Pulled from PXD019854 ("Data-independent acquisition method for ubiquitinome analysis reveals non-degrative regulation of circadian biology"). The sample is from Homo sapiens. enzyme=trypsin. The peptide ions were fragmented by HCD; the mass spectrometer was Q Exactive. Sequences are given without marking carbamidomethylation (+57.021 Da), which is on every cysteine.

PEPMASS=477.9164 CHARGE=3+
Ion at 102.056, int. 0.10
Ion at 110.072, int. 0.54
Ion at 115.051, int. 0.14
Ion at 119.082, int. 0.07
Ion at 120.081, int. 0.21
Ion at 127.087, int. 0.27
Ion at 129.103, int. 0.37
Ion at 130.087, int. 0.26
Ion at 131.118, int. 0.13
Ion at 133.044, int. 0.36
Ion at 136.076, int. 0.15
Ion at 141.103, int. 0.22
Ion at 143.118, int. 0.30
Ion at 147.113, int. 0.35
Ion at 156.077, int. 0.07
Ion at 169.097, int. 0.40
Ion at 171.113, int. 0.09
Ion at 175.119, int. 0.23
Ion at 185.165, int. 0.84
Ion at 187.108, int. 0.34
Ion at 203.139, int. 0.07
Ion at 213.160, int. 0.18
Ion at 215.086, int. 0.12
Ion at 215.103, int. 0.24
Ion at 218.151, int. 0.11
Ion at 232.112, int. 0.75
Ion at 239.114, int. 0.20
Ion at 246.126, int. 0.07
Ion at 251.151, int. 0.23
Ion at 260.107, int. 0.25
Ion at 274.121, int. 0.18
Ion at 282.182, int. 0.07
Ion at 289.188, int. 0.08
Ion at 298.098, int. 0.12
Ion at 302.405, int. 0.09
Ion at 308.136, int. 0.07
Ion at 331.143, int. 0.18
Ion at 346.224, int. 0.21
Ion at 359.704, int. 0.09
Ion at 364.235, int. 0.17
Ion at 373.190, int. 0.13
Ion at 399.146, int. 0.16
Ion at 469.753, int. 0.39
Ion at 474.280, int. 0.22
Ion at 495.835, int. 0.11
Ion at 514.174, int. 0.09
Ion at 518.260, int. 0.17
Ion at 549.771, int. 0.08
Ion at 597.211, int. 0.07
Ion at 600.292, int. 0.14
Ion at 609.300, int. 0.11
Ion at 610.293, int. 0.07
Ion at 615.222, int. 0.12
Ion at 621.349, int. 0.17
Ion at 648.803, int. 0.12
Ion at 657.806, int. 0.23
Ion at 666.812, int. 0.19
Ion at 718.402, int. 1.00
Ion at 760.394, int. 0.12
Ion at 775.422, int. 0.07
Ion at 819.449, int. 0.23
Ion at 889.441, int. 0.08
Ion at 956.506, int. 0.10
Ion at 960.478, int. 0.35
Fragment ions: {"147.113": "y1", "218.151": "y2", "289.188": "y3", "518.260": "y5", "760.394": "y6", "889.441": "y7", "960.478": "y8", "610.293": "y10++", "213.160": "b2", "373.190": "b3", "129.103": "y1-H2O", "130.087": "y1-NH3", "185.165": "a2", "331.143": "internal CVA", "102.056": "imm E", "133.044": "imm C(cam)"}
Matches:
* VLCVAEK[+114.0429]NDAAK, probability 99%
PTMs: a diglycine remnant of ubiquitin on K7; Elemental formula: C59H102N18O21S; Explained intensity: 28%; Bonds covered: 9 of 11; Protein match: DNA topoisomerase 3-alpha (TOP3A, Q13472); Location: 36-47; Species: Homo sapiens